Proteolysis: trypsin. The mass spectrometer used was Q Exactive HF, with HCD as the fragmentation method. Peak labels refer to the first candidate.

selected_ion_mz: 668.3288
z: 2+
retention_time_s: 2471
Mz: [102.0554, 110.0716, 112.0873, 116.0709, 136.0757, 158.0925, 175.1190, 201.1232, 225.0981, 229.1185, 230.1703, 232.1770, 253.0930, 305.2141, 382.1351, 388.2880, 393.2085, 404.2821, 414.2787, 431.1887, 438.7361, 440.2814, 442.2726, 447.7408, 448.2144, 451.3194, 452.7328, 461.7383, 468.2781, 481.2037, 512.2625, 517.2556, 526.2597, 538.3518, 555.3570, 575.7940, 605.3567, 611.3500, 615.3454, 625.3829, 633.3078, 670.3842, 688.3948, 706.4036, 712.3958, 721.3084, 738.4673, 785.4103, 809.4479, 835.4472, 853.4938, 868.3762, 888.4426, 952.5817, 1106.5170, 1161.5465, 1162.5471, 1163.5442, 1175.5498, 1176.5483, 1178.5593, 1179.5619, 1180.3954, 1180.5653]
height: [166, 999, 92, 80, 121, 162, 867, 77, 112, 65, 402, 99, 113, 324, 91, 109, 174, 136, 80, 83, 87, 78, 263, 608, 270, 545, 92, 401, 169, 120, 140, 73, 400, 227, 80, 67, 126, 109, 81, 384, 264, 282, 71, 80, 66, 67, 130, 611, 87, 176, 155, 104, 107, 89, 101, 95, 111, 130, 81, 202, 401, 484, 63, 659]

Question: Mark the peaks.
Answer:
y1 +R: 175.1190
y4 +TGD: 448.2144
y7 +SGE: 721.3084
y8 +F: 868.3762
b1 +[TMTpro]-Y: 468.2781
b2 +F: 615.3454
b5 +SGE: 888.4426
b8 +TGD: 1161.5465
y1-17: 158.0925
y4-17: 431.1887
a1: 440.2814
E immonium: 102.0554
R-17 immonium: 112.0873
Y immonium: 136.0757
whole tag: 305.2141
b8 13C: 1162.5471
b8 13C2: 1163.5442

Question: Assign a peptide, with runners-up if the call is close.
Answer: {"[TMTpro]-YFSGETGDR": "near certain, 98%"}
Likely also present: [TMTpro]-HLDDHEVDISSK[TMTpro], charge 3, m/z 668.36; its peaks: y1 451.3194, y2 538.3518, b2 555.3570, y3 625.3829, b3 670.3842, y4 738.4673, b4 785.4103, y5 853.4938